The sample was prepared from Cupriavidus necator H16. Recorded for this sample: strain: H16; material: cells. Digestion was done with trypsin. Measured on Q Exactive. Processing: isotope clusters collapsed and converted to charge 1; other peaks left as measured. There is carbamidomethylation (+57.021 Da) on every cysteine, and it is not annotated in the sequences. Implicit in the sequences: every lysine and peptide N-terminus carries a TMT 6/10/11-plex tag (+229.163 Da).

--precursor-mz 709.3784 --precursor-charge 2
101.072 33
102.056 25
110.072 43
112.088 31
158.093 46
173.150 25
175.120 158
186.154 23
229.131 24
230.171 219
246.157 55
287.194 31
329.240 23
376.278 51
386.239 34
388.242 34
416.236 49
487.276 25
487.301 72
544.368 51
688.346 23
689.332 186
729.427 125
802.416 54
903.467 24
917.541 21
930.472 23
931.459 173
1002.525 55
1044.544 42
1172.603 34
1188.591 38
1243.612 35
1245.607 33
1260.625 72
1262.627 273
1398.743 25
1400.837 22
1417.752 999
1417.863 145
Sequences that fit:
1) GQ[+0.9840]ASDIEIQAR, probability 99%
Theoretical neutral mass: 1416.7412 Da
Error: +0.8 ppm
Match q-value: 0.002
Measured neutral mass: 1416.742 Da
Annotation:
imm. Q: 101.072
imm. E: 102.056
imm. R-NH3: 112.088
y1-NH3: 158.093
y1: 175.120
y2-NH3: 229.131
whole tag: 230.171
y2: 246.157
b1: 287.194
a2: 388.242
b2: 416.236
b3: 487.276
y4: 487.301
b5: 689.332
y6: 729.427
b6: 802.416
a7: 903.467
b7: 931.459
y9: 1002.525
b8: 1044.544
b9: 1172.603
p: 1417.752